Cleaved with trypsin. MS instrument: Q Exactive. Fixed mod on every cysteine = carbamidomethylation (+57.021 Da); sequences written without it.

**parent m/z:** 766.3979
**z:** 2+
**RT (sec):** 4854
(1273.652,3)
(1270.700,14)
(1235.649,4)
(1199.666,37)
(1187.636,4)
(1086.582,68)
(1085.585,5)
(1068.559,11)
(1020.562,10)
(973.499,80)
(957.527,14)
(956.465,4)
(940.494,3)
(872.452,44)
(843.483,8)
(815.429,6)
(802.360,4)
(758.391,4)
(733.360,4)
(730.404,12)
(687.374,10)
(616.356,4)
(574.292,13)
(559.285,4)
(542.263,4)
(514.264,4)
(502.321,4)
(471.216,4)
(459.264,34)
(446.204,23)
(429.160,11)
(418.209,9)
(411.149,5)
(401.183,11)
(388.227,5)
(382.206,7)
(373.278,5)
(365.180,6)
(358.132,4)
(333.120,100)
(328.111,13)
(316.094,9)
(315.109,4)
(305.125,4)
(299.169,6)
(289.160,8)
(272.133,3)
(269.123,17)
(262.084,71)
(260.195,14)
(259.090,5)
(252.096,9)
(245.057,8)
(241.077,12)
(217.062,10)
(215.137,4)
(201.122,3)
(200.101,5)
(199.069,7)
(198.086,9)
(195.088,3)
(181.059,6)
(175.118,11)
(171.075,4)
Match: M(ox)NALLTGQIDAVNR (confidence 0.99)
Modified residues: oxidation on M1
Elemental formula: C63H110N20O22S
Theoretical neutral mass: 1530.7824 Da
Precursor error: -0.8 ppm
Cleavages seen: 12 of 13
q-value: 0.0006
Precursor neutral mass: 1530.781 Da
Peak identities:
175.118,y1
198.086,b2-CH4SO
215.137,int. LT
245.057,b2-NH3
262.084,b2
269.123,b3-CH4SO
272.133,y2-NH3
289.160,y2
299.169,int. NAL
305.125,a3
315.109,b3-H2O
316.094,b3-NH3
333.120,b3
382.206,b4-CH4SO
388.227,y3
418.209,a4
446.204,b4
459.264,y4
542.263,b5-NH3
559.285,b5
574.292,y5
687.374,y6
815.429,y7
872.452,y8
956.465,y9-NH3
973.499,y9
1086.582,y10
1199.666,y11
1270.700,y12